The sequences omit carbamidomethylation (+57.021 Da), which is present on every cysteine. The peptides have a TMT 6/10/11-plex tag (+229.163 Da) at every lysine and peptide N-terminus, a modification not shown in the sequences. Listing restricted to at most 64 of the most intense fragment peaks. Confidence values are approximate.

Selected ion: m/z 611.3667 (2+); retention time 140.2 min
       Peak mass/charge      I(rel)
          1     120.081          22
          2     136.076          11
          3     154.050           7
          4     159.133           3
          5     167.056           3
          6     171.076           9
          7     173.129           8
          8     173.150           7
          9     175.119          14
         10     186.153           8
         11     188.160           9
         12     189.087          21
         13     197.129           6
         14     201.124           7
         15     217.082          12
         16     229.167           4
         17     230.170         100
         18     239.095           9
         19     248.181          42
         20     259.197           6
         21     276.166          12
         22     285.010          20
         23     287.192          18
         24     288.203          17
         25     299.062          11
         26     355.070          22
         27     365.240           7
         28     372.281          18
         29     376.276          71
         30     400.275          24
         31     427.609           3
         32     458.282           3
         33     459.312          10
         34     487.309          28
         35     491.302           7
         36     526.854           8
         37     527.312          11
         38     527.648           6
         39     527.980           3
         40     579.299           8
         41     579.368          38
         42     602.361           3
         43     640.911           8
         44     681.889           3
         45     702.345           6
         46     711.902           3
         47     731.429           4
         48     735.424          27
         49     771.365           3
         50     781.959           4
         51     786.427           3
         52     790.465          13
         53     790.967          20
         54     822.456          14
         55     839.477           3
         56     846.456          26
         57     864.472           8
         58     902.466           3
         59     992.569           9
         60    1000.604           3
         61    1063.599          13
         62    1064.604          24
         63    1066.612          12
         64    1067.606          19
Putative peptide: GLSPFDK
Match probability: 0.95
Runners-up: none
Modifications: only the fixed ones
Monoisotopic mass: 1220.7171 Da
Precursor error: +1.5 ppm
From protein: Coiled-coil domain-containing protein 93 (CCDC93, Q567U6)
Taxon: Homo sapiens
Neutral mass: 1220.719 Da
Peak assignments: 120.081 is imm(F); 230.170 is cleaved tag; 259.197 is a(1); 287.192 is b(1); 372.281 is a(2); 376.276 is y(1); 400.275 is b(2); 459.312 is a(3); 487.309 is b(3); 491.302 is y(2); 602.361 is prec-H2O++; 731.429 is b(5); 735.424 is y(4); 822.456 is y(5); 846.456 is b(6)

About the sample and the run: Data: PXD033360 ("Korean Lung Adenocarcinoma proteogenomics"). The sample comes from Homo sapiens. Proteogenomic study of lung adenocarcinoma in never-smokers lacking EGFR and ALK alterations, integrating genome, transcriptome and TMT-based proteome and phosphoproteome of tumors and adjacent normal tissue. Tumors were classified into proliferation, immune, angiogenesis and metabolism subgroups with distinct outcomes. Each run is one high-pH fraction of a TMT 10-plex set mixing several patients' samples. The digest was prepared with trypsin. The spectra come from Q Exactive, and fragmentation was by HCD.